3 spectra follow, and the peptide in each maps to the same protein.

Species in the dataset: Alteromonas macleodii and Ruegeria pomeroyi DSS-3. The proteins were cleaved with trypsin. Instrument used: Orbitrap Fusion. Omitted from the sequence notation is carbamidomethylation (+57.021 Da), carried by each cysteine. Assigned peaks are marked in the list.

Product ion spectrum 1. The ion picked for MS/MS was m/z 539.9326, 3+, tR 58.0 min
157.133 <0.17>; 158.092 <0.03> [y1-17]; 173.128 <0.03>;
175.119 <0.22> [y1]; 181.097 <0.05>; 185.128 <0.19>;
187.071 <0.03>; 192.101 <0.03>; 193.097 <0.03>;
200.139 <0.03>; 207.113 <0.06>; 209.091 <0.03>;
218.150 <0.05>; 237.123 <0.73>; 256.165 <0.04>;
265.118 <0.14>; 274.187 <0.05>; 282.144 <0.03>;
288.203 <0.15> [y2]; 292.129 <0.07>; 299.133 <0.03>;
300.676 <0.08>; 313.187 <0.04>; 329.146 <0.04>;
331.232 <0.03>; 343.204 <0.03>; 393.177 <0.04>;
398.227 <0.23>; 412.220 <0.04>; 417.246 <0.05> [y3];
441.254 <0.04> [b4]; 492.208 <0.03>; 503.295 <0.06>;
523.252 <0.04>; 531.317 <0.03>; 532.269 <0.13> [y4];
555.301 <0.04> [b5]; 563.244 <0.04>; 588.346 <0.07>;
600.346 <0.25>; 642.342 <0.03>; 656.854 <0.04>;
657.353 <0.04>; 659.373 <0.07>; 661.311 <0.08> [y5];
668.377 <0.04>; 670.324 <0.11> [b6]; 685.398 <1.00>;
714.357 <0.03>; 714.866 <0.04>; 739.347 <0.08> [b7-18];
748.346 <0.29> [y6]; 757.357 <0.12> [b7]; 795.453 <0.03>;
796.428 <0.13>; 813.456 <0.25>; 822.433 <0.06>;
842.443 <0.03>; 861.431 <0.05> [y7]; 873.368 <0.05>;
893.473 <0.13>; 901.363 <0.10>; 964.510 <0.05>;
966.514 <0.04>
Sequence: GRLNNDSLSEDEIR
Assignment confidence: secure
Close rivals: none close
Another precursor seems to contribute: LAAYQEAIAK (2+), giving b2 185.128, y2 218.150, b3 256.165, y3 331.232, y6 659.373, y7 822.433, y8 893.473, y9 964.510

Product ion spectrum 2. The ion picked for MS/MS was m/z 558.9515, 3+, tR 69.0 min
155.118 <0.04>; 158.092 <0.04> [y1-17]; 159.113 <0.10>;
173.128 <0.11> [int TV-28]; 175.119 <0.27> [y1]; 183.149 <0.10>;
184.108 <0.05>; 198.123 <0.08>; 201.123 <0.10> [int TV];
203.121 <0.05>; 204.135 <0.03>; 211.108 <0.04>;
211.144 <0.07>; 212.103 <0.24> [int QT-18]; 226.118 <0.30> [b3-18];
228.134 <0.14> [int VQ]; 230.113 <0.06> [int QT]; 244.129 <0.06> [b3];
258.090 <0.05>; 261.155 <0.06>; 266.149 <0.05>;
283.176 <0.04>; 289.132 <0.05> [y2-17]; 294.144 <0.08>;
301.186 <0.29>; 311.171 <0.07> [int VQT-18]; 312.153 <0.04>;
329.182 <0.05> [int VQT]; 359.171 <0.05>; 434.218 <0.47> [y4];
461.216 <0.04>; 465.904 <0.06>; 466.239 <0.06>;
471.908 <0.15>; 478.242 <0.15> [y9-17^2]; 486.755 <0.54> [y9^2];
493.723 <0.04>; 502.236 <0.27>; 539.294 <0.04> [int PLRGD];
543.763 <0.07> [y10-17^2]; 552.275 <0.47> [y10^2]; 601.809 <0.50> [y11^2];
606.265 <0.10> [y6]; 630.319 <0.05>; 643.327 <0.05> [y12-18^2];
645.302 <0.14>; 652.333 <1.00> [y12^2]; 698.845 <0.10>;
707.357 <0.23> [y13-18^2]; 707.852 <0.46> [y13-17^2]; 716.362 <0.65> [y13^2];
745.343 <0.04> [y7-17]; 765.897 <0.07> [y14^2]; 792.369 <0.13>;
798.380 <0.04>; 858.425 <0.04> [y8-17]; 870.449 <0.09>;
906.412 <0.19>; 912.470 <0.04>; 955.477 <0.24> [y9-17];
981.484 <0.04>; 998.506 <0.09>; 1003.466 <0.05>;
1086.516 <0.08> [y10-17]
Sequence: GSVQTVMPLRGDGAMR
Assignment confidence: secure
Close rivals: none close
Another precursor seems to contribute: LPNFSPCPGK (2+), giving y2 204.135, b2 211.144, y3 301.186, y4 461.216, y6 645.302, y7 792.369, y8 906.412, y9 1003.466

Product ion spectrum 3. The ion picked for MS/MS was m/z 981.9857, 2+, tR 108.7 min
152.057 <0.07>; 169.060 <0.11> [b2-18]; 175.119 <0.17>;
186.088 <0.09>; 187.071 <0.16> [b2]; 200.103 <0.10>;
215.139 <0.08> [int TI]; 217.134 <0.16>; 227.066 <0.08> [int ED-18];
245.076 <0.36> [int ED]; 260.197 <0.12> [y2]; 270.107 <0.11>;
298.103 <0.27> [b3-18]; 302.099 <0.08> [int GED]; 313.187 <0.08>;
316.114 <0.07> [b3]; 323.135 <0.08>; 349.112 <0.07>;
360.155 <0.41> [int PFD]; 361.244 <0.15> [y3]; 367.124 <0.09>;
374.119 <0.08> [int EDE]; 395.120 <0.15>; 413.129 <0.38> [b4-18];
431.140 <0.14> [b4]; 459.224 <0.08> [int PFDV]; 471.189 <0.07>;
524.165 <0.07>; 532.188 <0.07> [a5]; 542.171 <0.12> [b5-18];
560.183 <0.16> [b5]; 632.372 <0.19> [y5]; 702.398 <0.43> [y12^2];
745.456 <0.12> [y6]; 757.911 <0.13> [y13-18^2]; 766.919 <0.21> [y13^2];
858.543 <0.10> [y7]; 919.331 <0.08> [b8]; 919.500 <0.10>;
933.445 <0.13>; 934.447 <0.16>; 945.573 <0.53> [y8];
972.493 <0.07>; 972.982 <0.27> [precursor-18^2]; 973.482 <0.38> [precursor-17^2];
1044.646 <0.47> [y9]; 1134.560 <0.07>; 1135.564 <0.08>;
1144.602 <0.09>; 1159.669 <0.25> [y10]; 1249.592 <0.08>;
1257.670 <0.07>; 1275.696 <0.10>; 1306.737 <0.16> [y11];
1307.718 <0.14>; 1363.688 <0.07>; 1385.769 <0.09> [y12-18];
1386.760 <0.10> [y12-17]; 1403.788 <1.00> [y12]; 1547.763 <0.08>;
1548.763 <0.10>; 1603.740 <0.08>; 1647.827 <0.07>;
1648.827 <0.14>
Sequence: EGEDEPFDVSIIRDTIK
Assignment confidence: secure
Close rivals: none close

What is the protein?
Carboxyl-terminal protease family protein (SPO3812, Q5LLV9, Ruegeria pomeroyi).

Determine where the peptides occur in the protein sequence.
EGEDEPFDVSIIRDTIK (170-186), GSVQTVMPLRGDGAMR (325-340), GRLNNDSLSEDEIR (391-404).

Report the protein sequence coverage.
Of the 443 residues in the protein, the peptides cover 47, or 11%.